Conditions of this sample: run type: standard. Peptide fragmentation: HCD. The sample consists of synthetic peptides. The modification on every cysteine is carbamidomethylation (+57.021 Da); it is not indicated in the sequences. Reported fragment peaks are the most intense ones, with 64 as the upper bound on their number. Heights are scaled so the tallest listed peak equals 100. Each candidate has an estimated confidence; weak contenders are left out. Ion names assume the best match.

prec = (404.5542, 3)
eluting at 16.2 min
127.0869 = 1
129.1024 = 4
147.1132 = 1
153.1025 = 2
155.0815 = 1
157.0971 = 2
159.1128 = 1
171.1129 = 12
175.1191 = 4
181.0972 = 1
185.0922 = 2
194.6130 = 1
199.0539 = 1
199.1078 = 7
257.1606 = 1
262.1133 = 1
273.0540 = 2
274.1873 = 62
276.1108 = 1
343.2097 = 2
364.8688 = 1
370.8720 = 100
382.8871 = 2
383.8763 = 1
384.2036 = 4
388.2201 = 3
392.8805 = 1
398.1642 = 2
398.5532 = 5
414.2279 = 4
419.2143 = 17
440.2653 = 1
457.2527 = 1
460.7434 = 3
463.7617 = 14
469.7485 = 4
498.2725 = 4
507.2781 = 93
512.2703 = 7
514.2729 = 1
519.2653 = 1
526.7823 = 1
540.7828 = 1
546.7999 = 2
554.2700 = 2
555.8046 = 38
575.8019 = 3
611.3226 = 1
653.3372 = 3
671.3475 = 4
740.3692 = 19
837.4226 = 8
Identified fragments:
y1: 175.12
y2: 274.19
y6: 671.35
y7(2+): 414.23
y8(2+): 463.76
y9(2+): 507.28
y10(2+): 555.80
y10(3+): 370.87
b2: 199.11
y2-17: 257.16
y6-18: 653.34
y9-18(2+): 498.27
y10-18(2+): 546.80
b2-18: 181.10
a2: 171.11
p-18(3+): 398.55
int. PG-28: 127.09
int. PG: 155.08
int. PS-28: 157.10
int. PS: 185.09
int. SVR: 343.21
int. PGQD: 398.16
int. PSVR: 440.27
Likeliest peptide: TPSVRPGQDVR
Chance of being right: 0.99
Modifications: none
Elemental formula: C50H86N18O17
Explained intensity: 79%
Bond coverage: 7 of 10